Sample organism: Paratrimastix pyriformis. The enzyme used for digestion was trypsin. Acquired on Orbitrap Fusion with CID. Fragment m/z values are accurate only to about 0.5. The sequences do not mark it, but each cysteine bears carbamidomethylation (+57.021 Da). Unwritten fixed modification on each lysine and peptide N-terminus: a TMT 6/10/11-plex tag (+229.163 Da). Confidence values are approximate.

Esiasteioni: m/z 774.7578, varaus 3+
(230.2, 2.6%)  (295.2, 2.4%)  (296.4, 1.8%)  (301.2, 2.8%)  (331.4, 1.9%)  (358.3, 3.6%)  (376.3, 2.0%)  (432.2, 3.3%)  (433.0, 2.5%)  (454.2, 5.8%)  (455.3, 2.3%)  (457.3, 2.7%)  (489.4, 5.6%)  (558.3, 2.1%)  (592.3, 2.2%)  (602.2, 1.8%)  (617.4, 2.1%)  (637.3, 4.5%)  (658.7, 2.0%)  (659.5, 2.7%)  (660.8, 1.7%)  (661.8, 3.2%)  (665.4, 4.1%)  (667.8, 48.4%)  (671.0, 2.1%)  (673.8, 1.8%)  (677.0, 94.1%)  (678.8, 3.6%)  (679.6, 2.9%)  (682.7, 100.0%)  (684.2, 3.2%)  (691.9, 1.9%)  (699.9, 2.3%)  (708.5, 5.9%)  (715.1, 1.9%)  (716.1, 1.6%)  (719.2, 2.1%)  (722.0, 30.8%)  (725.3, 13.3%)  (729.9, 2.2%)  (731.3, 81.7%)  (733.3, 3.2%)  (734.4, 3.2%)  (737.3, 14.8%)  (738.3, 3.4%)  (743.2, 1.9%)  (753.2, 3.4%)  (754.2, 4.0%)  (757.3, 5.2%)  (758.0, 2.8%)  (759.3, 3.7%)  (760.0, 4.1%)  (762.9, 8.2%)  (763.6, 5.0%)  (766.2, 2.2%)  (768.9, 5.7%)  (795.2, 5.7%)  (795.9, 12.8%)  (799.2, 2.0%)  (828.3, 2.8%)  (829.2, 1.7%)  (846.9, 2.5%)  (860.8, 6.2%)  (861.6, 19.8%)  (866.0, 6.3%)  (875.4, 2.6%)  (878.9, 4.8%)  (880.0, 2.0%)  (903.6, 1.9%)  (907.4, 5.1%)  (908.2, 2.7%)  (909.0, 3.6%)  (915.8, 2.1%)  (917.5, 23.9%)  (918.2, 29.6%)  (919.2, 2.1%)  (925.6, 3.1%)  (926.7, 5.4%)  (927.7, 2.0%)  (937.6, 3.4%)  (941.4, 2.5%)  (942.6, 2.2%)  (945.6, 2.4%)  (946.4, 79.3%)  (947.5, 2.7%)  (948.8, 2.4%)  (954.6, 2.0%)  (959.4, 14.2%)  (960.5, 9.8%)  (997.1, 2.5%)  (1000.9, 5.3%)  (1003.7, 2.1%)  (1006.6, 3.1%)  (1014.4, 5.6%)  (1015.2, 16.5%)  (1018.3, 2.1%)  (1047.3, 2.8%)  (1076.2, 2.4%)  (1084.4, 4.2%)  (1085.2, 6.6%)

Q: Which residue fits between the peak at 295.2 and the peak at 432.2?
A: gap=137.0; residue=histidine (H); residue mass=137.1

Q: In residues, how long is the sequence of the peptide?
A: 16 amino acid residues.

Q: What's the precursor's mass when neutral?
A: Result 2321.252 Da; calc: (m/z − 1.00728) × 3.

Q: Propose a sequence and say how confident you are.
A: TFNSVEVKPEMIGHYL 99%

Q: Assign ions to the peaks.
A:
- b(8)^2, 682.7
- b(14)^3, 677.0
- b(9)^2 or b(15)^3, 731.3
- b(13)^2, 946.4
- b(9)-H2O^2, 722.0
- b(12)^2, 917.5
- y(8), 959.4
- b(10)^2, 795.9
- y(8) iso1, 960.5
- y(4), 489.4
- b(6), 907.4
- y(3), 432.2
- y(6), 733.3
- b(7), 1006.6
- b(6) iso1, 908.2
- y(2), 295.2
- b(3), 592.3